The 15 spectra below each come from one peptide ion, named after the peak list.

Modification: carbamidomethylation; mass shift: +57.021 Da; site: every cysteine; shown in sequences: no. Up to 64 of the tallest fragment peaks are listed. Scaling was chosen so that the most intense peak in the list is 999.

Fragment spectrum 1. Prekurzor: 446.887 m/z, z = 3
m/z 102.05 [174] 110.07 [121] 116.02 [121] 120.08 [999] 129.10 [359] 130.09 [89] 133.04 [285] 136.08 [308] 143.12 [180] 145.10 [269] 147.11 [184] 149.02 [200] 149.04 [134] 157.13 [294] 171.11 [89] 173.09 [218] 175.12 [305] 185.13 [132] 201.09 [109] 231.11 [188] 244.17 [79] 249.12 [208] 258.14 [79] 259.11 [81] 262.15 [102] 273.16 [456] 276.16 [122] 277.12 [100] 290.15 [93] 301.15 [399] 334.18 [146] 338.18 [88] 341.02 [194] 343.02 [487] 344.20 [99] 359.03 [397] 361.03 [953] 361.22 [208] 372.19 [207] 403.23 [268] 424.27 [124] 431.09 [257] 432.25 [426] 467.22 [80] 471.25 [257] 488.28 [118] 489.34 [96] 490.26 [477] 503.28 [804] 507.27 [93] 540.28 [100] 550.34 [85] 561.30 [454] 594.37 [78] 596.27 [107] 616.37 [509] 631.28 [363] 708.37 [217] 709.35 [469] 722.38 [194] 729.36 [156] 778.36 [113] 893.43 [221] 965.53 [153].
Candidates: {"KAGDVCFAEVSR": 0.99}
Modifications: only the fixed ones
Theoretical neutral mass: 1337.6398 Da
Share of listed intensity explained: 27%
Source protein: Serine/arginine-rich splicing factor SR34A (LOC107816372, A0AC58UFK8)
Location: 135-146
Matched peaks:
ion	m/z
immonium E	102.05
b3-H2O^2	120.08
immonium C(cam)	133.04
y1	175.12
y2	262.15
y3	361.22
b4	372.19
b5	471.25
y4	490.26
y5	561.30
b6	631.28
y6	708.37
b7	778.36

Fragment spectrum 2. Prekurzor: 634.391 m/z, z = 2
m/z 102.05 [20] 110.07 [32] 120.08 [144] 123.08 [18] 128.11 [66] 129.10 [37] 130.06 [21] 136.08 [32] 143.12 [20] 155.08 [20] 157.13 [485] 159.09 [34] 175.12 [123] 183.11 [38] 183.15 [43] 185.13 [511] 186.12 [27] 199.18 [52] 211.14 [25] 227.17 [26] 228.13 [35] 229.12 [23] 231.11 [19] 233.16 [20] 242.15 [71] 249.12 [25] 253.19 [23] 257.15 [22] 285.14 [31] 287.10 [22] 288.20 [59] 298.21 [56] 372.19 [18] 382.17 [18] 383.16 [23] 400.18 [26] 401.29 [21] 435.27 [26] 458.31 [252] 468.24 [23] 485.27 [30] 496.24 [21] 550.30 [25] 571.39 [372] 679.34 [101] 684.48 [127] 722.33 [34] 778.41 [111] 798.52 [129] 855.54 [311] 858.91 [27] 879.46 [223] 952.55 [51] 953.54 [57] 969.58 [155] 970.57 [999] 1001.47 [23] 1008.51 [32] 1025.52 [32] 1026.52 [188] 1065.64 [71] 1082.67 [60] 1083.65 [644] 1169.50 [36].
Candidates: {"ALLNGDILGLIR": 0.99}
Modifications: none
Theoretical neutral mass: 1266.7660 Da
Share of listed intensity explained: 62%
Source protein: Aldehyde dehydrogenase-like (LOC107802760, A0AC58TTR4)
Location: 461-472
Matched peaks:
ion	m/z
a2	157.13
y1	175.12
b2	185.13
LL-CO internal	199.18
LL internal	227.17
LN internal	228.13
DI internal	229.12
NGD internal	287.10
y2	288.20
b3	298.21
LNGD internal	400.18
y3	401.29
y4	458.31
y5	571.39
y6	684.48
y9-H2O	952.55
y9-NH3	953.54
y9	970.57
y10-H2O	1065.64
y10	1083.65

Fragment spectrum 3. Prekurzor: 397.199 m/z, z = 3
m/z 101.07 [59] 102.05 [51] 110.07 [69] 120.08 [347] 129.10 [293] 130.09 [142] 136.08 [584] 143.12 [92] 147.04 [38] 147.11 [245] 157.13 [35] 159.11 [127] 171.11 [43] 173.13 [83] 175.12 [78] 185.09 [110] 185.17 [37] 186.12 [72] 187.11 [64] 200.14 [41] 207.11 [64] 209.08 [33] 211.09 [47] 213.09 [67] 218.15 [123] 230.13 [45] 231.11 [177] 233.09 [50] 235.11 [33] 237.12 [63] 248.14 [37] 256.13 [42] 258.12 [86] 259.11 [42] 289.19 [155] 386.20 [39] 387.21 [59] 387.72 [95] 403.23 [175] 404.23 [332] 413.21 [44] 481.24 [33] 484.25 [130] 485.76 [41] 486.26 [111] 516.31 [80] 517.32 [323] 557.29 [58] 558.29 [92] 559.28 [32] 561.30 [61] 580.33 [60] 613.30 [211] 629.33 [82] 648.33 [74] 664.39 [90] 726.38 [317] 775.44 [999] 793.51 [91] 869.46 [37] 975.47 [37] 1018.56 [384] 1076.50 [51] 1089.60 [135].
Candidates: {"YNSVLEAHEK": 0.98}
Modifications: none
Theoretical neutral mass: 1188.5775 Da
Share of listed intensity explained: 27%
Matched peaks:
ion	m/z
immonium E	102.05
immonium H	110.07
y1-H2O	129.10
y1-NH3	130.09
immonium Y	136.08
y1	147.11
y3^2	207.11
y3	413.21
y4	484.25
b5-H2O	559.28
y5	613.30
y6	726.38

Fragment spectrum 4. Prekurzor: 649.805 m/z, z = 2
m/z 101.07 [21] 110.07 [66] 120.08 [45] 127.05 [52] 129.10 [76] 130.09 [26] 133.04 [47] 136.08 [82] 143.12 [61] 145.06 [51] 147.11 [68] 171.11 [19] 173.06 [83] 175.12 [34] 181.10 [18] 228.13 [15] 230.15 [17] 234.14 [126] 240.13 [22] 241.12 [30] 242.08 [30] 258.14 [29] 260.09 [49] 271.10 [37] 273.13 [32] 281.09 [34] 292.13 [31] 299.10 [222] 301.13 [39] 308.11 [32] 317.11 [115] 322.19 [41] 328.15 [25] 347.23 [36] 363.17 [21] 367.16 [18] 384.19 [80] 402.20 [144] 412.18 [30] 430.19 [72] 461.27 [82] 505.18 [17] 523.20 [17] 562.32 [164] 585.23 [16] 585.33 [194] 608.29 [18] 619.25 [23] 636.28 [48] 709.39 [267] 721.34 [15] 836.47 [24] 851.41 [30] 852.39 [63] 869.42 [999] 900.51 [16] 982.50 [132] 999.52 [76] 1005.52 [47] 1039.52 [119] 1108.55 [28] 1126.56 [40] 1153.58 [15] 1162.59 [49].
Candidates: {"GDSGLCFTNLSK": 0.99}
Modifications: only the fixed ones
Theoretical neutral mass: 1297.5973 Da
Share of listed intensity explained: 73%
Source protein: Ribosome assembly factor mrt4 (LOC104238412, A0A1U7XG68)
Location: 99-110
Matched peaks:
ion	m/z
immonium F	120.08
y1-H2O	129.10
y1-NH3	130.09
immonium C(cam)	133.04
GL-CO internal	143.12
a2	145.06
y1	147.11
GL internal	171.11
b2	173.06
NL internal	228.13
y2	234.14
SGL-H2O internal	240.13
b3-H2O	242.08
SGL internal	258.14
b3	260.09
b4-H2O	299.10
CF internal	308.11
b4	317.11
y3	347.23
FTN internal	363.17
a5	402.20
b5-H2O	412.18
b5	430.19
y4	461.27
CFTN internal	523.20
y5	562.32
y6	709.39
y7-H2O	851.41
y7-NH3	852.39
y7	869.42
y8	982.50
y9	1039.52
y10-H2O	1108.55
y10	1126.56

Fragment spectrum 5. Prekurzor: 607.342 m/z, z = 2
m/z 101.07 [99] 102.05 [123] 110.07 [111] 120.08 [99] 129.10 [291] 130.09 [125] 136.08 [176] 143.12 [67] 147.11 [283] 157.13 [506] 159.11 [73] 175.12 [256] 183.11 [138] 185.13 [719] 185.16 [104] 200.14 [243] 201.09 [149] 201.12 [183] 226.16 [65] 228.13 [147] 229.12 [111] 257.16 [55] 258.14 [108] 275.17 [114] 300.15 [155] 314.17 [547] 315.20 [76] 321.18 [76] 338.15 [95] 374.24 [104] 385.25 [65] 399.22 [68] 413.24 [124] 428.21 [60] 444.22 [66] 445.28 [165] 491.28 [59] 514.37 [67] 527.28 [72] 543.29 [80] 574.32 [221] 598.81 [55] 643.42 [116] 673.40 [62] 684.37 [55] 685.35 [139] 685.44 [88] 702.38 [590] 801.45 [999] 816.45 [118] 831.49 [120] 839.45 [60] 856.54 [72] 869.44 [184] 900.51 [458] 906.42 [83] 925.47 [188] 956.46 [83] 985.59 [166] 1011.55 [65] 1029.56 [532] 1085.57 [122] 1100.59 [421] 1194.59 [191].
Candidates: {"IAEVVQEAVQK": 0.99}
Modifications: none
Theoretical neutral mass: 1212.6714 Da
Share of listed intensity explained: 70%
Matched peaks:
ion	m/z
immonium Q	101.07
immonium E	102.05
y1-H2O	129.10
y1-NH3	130.09
y1	147.11
a2	157.13
b2	185.13
VQ-CO internal	200.14
AE internal	201.09
EV-CO internal	201.12
VQ internal	228.13
EV internal	229.12
y2-H2O	257.16
y2-NH3	258.14
y2	275.17
AEV internal	300.15
b3	314.17
y3	374.24
a4	385.25
AEVV internal	399.22
b4	413.24
VQEA internal	428.21
y4	445.28
y5	574.32
y6-H2O	684.37
y6-NH3	685.35
y6	702.38
y7	801.45
y8	900.51
y9-H2O	1011.55
y9	1029.56
y10	1100.59

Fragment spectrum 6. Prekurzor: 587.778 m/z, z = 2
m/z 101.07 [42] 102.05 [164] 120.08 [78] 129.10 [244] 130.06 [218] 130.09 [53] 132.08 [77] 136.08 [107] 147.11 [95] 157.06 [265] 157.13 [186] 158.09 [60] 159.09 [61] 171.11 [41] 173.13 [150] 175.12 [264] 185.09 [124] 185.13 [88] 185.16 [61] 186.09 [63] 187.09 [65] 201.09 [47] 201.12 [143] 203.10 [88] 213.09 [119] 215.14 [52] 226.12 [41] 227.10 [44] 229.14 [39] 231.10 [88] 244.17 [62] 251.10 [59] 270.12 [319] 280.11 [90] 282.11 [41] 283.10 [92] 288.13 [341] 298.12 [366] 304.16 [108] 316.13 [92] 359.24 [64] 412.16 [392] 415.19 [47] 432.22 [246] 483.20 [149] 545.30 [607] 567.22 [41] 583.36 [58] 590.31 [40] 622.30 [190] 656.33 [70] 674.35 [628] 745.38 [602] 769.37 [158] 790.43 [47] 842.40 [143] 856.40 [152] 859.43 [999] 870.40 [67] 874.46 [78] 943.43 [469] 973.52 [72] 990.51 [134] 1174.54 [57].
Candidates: {"EWNAELQER": 0.99}
Modifications: none
Theoretical neutral mass: 1173.5415 Da
Share of listed intensity explained: 54%
Matched peaks:
ion	m/z
immonium Q	101.07
a1	102.05
y1-NH3	158.09
immonium W	159.09
y1	175.12
NA internal	186.09
AE internal	201.09
a2	288.13
b2-H2O	298.12
y2	304.16
b2	316.13
b3-H2O	412.16
y3-NH3	415.19
y3	432.22
b4-H2O	483.20
y4	545.30
y5-H2O	656.33
y5	674.35
y6	745.38
y7-NH3	842.40
y7	859.43

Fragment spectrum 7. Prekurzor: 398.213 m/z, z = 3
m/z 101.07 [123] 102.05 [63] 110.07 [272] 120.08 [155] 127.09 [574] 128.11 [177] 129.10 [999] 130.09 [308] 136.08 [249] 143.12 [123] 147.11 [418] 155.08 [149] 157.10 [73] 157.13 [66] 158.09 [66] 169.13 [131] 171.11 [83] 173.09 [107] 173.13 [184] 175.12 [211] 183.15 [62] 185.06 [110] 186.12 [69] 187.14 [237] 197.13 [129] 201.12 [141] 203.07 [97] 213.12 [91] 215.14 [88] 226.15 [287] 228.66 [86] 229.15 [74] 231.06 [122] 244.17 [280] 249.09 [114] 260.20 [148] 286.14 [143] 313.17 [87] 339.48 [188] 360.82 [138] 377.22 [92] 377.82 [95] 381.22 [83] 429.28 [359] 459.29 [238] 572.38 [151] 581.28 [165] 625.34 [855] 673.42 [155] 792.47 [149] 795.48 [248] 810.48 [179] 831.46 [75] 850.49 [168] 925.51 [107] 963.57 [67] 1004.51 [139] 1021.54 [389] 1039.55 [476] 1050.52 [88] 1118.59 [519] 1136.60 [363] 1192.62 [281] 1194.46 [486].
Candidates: {"TM[Oxidation]LSDSLGKPK": 0.90}
Modifications: oxidation on M2
Theoretical neutral mass: 1191.6169 Da
Share of listed intensity explained: 24%
Matched peaks:
ion	m/z
y1-H2O	129.10
y1-NH3	130.09
y1	147.11
y2-H2O	226.15
y2	244.17
b2	249.09
y4	429.28
y8	831.46
prec	1192.62

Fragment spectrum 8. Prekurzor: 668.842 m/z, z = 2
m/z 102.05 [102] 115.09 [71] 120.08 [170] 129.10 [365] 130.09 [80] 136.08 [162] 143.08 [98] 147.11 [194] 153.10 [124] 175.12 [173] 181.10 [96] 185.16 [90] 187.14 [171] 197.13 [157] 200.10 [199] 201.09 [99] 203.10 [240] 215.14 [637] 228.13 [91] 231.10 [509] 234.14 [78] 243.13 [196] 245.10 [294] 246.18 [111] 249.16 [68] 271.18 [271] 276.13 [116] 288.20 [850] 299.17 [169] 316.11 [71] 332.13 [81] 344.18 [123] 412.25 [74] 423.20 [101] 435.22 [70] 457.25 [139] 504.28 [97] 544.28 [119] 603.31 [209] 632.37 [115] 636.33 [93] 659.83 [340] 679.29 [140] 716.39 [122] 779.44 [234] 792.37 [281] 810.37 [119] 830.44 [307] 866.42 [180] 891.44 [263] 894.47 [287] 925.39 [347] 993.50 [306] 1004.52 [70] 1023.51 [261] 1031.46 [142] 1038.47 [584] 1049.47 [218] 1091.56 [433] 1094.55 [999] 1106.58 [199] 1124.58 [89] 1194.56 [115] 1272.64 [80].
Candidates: {"TELYNLDNQVK": 0.99}
Modifications: none
Theoretical neutral mass: 1335.6670 Da
Share of listed intensity explained: 26%
Matched peaks:
ion	m/z
immonium E	102.05
y1-H2O	129.10
y1-NH3	130.09
immonium Y	136.08
y1	147.11
a2	203.10
b2	231.10
y2	246.18
b3	344.18
LYNL internal	504.28
y5	603.31
prec-H2O^2	659.83
y6	716.39
y7	830.44
y8	993.50
y9	1106.58

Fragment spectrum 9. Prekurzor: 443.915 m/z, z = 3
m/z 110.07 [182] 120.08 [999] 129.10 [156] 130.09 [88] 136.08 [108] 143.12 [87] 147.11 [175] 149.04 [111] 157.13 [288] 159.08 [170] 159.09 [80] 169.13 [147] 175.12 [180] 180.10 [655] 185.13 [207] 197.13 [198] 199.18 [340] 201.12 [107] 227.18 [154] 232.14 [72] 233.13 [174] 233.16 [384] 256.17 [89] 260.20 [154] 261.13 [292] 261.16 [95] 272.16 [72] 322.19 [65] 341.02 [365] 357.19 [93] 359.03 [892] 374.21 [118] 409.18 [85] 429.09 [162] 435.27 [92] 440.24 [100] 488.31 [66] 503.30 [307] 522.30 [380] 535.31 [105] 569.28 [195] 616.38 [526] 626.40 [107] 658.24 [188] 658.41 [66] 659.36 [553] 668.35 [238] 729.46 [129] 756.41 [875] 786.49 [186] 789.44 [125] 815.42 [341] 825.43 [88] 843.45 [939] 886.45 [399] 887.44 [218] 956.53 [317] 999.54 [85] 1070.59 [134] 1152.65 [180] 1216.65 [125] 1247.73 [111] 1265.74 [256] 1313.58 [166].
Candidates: {"LM[Oxidation]LISPHSLFR": 0.99}
Modifications: oxidation on M2
Theoretical neutral mass: 1328.7275 Da
Share of listed intensity explained: 39%
Matched peaks:
ion	m/z
immonium H	110.07
immonium F	120.08
y1	175.12
b2-CH4SO	197.13
a2	233.13
b2	261.13
y2	322.19
b3	374.21
SPHS internal	409.18
y3	435.27
y4	522.30
y9^2	535.31
y5	659.36
y6	756.41
y7-H2O	825.43
y7	843.45
y8	956.53
y10-CH4SO	1152.65
y10	1216.65

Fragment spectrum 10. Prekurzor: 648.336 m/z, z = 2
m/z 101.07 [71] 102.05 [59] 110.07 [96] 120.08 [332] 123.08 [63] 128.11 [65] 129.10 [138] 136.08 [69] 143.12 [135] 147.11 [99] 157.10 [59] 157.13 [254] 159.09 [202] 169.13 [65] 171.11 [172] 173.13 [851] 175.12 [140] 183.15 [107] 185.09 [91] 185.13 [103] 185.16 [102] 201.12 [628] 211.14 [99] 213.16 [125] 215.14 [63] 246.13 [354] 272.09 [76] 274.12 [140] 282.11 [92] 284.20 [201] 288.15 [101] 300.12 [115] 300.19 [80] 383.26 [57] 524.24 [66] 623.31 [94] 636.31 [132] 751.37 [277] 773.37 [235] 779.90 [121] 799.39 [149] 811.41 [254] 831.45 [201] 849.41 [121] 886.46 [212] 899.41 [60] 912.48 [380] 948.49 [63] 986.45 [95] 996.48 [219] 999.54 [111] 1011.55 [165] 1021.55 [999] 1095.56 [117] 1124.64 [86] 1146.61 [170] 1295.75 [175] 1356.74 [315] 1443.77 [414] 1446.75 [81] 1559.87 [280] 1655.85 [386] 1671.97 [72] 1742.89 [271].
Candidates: {"SIVFDVM[Oxidation]EALR": 0.90}
Modifications: oxidation on M7
Theoretical neutral mass: 1294.6591 Da
Share of listed intensity explained: 22%
Source protein: Zinc finger BED domain-containing protein RICESLEEPER 1 (LOC107788734, A0A1S3ZNQ1)
Location: 310-320
Matched peaks:
ion	m/z
immonium E	102.05
immonium F	120.08
a2	173.13
y1	175.12
b2	201.12
b3	300.19
y7	849.41
y8	996.48
y9	1095.56

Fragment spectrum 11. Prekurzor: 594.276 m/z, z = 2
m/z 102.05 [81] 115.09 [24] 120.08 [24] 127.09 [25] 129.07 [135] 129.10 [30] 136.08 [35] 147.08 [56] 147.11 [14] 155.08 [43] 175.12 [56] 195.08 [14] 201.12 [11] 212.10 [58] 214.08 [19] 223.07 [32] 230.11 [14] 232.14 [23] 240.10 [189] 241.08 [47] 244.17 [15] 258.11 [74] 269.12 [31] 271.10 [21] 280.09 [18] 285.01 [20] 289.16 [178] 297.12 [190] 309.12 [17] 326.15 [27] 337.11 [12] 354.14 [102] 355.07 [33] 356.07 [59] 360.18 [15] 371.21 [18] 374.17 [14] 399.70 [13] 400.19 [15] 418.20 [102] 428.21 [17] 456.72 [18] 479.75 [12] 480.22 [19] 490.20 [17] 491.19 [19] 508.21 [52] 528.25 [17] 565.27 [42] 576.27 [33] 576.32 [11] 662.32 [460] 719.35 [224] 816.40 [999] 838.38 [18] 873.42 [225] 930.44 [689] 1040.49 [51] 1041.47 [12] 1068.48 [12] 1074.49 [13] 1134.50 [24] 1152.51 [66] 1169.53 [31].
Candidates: {"EQGGPGPFEGGR": 0.99}
Modifications: none
Theoretical neutral mass: 1186.5367 Da
Share of listed intensity explained: 82%
Matched peaks:
ion	m/z
a1	102.05
immonium F	120.08
GP-CO internal	127.09
GP internal	155.08
y1	175.12
GGP internal	212.10
a2	230.11
y2	232.14
b2-H2O	240.10
b2-NH3	241.08
b2	258.11
GGPG internal	269.12
y3	289.16
b3-H2O	297.12
b4-H2O	354.14
y7^2	360.18
PFE internal	374.17
y8-H2O^2	399.70
y4-H2O	400.19
y4	418.20
y9-H2O^2	428.21
y10-H2O^2	456.72
b6-H2O	508.21
PGPFE internal	528.25
y5	565.27
y6	662.32
y7	719.35
y8	816.40
y9	873.42
y10	930.44
y11-H2O	1040.49
y11-NH3	1041.47

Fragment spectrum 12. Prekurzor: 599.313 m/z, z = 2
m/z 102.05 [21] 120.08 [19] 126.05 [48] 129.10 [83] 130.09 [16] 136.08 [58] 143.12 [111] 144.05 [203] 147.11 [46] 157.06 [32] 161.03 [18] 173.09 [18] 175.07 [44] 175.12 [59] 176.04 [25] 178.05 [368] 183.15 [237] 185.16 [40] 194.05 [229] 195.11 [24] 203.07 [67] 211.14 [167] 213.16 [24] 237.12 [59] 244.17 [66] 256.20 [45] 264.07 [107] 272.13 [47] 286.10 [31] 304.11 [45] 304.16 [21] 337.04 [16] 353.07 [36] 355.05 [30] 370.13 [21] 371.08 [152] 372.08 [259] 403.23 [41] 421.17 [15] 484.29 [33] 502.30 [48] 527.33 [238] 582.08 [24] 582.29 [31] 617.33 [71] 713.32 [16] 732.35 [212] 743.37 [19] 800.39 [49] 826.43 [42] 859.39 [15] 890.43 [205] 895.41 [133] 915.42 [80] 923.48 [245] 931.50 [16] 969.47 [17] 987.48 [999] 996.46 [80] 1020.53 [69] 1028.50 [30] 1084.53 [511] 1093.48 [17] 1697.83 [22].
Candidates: {"LPPPEIM[Oxidation]EQK": 0.90}
Modifications: oxidation on M7
Theoretical neutral mass: 1196.6111 Da
Share of listed intensity explained: 43%
Source protein: Protein FLX-like 2 (LOC107772699, A0A1S3Y6U1)
Location: 55-64
Matched peaks:
ion	m/z
immonium E	102.05
y1-H2O	129.10
y1-NH3	130.09
y1	147.11
a2	183.15
b2	211.14
PPEIM[Oxidation]E internal	713.32
y7-CH4SO	826.43
y7	890.43
y8-CH4SO	923.48
y8-H2O	969.47
y8	987.48
y9-CH4SO	1020.53
y9	1084.53

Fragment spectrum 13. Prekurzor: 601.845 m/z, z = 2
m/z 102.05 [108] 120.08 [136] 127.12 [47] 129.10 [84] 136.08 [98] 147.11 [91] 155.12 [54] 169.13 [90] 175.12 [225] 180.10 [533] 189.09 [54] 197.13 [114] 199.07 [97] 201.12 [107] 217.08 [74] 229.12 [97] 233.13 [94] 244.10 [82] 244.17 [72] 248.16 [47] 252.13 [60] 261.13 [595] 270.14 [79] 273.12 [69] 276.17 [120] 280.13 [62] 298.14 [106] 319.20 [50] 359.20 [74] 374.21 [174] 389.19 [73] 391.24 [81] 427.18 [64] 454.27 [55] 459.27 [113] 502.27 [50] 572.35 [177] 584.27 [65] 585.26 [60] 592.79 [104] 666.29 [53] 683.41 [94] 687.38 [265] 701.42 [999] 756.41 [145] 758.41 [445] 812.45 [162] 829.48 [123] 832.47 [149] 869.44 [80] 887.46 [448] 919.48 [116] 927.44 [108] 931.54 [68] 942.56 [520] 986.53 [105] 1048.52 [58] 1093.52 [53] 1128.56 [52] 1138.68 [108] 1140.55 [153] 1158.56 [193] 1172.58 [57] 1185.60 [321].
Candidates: {"LM[Oxidation]LQPATLATK": 0.99}
Modifications: oxidation on M2
Theoretical neutral mass: 1201.6740 Da
Share of listed intensity explained: 37%
Matched peaks:
ion	m/z
y1-H2O	129.10
y1	147.11
b2-CH4SO	197.13
a2	233.13
y2	248.16
PAT-H2O internal	252.13
b2	261.13
PAT internal	270.14
y3	319.20
b3	374.21
M[Oxidation]LQ internal	389.19
PATLA internal	454.27
b4	502.27
y7-H2O	683.41
y7	701.42
y8-NH3	812.45
y8	829.48
y9	942.56

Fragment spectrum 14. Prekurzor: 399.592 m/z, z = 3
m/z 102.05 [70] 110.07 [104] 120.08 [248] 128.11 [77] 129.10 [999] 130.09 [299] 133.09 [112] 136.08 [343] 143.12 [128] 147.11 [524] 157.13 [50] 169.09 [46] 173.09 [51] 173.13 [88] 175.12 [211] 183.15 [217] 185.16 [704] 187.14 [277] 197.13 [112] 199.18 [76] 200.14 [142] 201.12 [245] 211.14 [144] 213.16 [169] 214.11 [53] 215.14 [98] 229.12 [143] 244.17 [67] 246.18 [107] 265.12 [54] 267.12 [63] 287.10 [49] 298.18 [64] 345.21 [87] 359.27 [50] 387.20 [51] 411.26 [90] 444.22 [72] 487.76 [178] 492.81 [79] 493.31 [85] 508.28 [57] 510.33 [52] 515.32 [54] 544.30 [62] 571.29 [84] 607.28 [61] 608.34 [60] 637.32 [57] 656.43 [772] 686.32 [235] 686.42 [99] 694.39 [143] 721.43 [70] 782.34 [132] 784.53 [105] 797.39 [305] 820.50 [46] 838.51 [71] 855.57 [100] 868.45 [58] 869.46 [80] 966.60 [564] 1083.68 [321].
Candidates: {"LVEAKPSLLVK": 0.99}
Modifications: none
Theoretical neutral mass: 1195.7540 Da
Share of listed intensity explained: 51%
Matched peaks:
ion	m/z
immonium E	102.05
y1-H2O	129.10
y1-NH3	130.09
y1	147.11
a2	185.16
b2	213.16
y2	246.18
PSL internal	298.18
y3	359.27
PSLL internal	411.26
y9^2	492.81
y9^2 13C	493.31
PSLLV internal	510.33
y6	656.43
y7	784.53
b8-H2O	820.50
b8	838.51
y8	855.57
y9-H2O	966.60
y10	1083.68

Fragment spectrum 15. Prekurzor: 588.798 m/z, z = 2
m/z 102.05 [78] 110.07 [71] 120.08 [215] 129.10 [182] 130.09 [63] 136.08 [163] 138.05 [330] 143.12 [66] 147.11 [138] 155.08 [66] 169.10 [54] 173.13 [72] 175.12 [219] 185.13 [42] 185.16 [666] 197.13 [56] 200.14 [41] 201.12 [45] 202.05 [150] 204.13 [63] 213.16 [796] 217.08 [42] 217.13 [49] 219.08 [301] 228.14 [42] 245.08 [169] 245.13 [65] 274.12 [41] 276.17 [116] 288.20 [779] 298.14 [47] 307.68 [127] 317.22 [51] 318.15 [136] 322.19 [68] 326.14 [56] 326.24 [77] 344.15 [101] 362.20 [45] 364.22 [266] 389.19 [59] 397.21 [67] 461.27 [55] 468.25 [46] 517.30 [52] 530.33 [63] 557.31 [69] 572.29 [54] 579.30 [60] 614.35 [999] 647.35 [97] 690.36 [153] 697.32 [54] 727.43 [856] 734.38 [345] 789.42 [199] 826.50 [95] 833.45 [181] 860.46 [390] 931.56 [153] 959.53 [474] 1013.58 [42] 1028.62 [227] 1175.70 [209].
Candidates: {"EDVVSWVQSK": 0.90}
Modifications: none
Theoretical neutral mass: 1175.5823 Da
Share of listed intensity explained: 14%
Matched peaks:
ion	m/z
a1	102.05
y1-H2O	129.10
y1-NH3	130.09
y1	147.11
a2	217.08
b2	245.08
b3-H2O	326.14
b3	344.15
y3	362.20
y4	461.27
y5	647.35
y6	734.38
y7	833.45

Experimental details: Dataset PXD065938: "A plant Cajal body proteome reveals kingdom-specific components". Sampled organism(s): Nicotiana benthamiana. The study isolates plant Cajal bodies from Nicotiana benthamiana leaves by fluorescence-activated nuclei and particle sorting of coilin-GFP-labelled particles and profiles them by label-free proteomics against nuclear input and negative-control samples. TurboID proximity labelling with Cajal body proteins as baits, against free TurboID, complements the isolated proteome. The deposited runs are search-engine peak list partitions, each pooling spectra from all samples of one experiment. Digestion enzyme: trypsin. Fragments with a clear isotope pattern were recalculated as singly charged ions.